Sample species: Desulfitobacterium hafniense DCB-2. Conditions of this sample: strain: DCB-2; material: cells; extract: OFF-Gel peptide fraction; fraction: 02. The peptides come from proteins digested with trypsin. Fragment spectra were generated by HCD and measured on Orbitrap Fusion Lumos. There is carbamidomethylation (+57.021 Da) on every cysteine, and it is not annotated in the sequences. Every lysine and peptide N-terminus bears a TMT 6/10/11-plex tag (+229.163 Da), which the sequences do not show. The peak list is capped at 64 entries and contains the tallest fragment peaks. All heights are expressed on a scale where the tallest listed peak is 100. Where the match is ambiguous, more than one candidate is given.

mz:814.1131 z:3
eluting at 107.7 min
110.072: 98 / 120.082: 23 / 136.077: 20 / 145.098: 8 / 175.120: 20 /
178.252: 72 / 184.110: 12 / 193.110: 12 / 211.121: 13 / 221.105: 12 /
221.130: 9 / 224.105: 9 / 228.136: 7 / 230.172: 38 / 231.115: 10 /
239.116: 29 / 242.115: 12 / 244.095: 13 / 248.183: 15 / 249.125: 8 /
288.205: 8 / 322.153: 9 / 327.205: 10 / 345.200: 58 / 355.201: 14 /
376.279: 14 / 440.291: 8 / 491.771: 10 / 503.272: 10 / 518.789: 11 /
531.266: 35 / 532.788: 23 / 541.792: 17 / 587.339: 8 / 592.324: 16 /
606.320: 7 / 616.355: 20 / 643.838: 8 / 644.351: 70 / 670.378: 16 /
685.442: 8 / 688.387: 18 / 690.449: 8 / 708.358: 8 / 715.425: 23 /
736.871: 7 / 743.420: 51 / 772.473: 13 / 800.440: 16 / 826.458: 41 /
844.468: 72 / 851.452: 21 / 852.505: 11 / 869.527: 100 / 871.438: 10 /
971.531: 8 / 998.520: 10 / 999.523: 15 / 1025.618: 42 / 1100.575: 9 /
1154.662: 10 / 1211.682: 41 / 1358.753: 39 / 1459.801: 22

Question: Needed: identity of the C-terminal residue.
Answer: It is arginine (R).

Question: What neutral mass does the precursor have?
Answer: M = (m/z − 1.00728) × 3 = 2439.317 Da.

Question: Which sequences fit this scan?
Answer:
1. N(deam)GELVTHTFGEGVPSGLLNLR - 99%

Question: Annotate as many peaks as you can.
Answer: 110.07 is imm H | 120.08 is imm F | 175.12 is y1 | 211.12 is int(TH-CO) | 221.11 is int(TH-H2O) | 221.13 is int(TF-CO) | 224.11 is int(PSG-H2O) | 228.14 is int(LN) | 230.17 is tag ion | 231.12 is int(TF-H2O) | 239.12 is int(TH) | 242.12 is int(PSG) | 244.10 is int(GEG) | 249.13 is int(TF) | 288.21 is y2 | 345.20 is b1 | 355.20 is int(PSGL) | 503.27 is a3 | 531.27 is b3 | 532.79 is b8-H2O²⁺ | 541.79 is b8²⁺ | 606.32 is b9-H2O²⁺ | 616.36 is a4 | 643.84 is b10²⁺ | 644.35 is b4 | 685.44 is y6 | 708.36 is b11²⁺ | 715.43 is a5 | 736.87 is b12²⁺ | 743.42 is b5 | 772.47 is y7 | 826.46 is b6-H2O | 844.47 is b6 | 852.51 is y8-NH3 | 869.53 is y8 | 1025.62 is y10 | 1154.66 is y11 | 1211.68 is y12 | 1358.75 is y13 | 1459.80 is y14